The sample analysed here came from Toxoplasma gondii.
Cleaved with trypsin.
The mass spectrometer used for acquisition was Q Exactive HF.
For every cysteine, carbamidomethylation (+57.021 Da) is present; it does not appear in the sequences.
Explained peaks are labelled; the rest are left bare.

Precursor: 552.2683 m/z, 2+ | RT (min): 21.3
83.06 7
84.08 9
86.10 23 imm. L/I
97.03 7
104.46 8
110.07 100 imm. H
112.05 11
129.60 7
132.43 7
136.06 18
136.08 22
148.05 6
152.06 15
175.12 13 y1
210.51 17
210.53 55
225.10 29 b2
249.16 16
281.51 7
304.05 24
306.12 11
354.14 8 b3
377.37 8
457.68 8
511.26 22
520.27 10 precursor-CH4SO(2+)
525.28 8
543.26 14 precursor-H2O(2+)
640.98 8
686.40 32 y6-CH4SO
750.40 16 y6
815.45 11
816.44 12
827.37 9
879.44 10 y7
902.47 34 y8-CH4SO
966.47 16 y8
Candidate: HSEPLM(ox)FAR
Chance of being right: 99%
Modified residues: oxidation on M6
Precursor mass error: -0.8 ppm
Explained intensity: 48%
Cleavages seen: 4 of 8
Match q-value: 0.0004
Stretches of unproven order: P4-A8